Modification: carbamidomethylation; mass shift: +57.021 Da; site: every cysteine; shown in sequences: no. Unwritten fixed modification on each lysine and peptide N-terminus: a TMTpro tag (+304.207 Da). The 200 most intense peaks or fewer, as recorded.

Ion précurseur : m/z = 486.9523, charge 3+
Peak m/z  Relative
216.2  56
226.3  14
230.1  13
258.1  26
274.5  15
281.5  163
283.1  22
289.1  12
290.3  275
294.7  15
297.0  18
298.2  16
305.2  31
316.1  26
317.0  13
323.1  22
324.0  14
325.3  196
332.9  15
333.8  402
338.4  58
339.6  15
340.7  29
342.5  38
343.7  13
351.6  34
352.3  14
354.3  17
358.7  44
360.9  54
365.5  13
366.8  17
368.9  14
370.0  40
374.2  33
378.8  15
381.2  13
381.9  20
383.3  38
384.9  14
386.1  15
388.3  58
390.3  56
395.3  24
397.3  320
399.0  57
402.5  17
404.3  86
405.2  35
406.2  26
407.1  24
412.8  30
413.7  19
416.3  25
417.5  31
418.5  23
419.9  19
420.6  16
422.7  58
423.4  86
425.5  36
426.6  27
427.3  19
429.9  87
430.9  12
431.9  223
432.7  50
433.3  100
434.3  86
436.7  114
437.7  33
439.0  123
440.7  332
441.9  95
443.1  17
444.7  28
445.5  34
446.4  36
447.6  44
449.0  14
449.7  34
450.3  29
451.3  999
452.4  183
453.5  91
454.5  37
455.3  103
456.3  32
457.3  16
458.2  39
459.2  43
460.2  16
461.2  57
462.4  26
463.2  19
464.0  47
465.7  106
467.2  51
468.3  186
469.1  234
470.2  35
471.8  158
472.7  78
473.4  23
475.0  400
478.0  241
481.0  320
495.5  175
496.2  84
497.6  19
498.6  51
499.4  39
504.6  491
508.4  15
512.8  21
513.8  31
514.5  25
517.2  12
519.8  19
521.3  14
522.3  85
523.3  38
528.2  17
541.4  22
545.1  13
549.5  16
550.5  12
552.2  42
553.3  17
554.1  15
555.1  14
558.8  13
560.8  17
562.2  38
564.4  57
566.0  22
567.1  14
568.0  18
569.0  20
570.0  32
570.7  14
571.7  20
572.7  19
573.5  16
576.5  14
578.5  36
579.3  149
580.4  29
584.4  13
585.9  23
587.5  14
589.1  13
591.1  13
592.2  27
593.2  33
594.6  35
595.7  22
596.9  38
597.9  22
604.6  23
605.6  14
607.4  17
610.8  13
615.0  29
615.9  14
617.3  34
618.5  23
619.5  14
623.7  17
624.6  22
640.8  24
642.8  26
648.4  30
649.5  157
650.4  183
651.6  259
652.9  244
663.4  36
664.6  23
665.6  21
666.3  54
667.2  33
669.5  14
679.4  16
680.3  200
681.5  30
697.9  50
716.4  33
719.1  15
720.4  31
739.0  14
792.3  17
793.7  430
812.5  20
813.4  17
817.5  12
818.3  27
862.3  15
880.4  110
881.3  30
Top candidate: YPDISQK, secure, 99%
Modifications: only the fixed ones; Error: -1.7 ppm; Bonds covered: 5 of 6; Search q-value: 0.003; Observed mass: 1457.835 Da; Stretches of unproven order: P2-D3
Interpreted peaks:
- y2(2+), 290.3
- y3(2+), 333.8
- b4(2+), 397.3
- b5-H2O(2+), 431.9
- y1-H2O, 433.3
- b5(2+), 440.7
- y1, 451.3
- y1+i, 452.4
- b1, 468.3
- parent-H2O(3+), 481.0
- b6(2+), 504.6
- y2, 579.3
- y2+i, 580.4
- b3, 680.3
- b3+i, 681.5
- b5, 880.4
- b5+i, 881.3

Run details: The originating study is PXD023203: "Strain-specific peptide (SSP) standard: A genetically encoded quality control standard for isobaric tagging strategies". In terms of species, the sample is from Mus musculus. Sample conditions: material: liver; mixed channels: liver from 8 mouse strains (129S1/SvImJ, A/J, C57BL/6J, CAST/EiJ, NOD/ShiLtJ, NZO/HlLtJ, PWK/PhJ, WSB/EiJ). Proteolysis: trypsin. Spectra from Orbitrap Eclipse, fragmentation method CID. Low-resolution MS/MS; allow 0.5 m/z on fragment masses.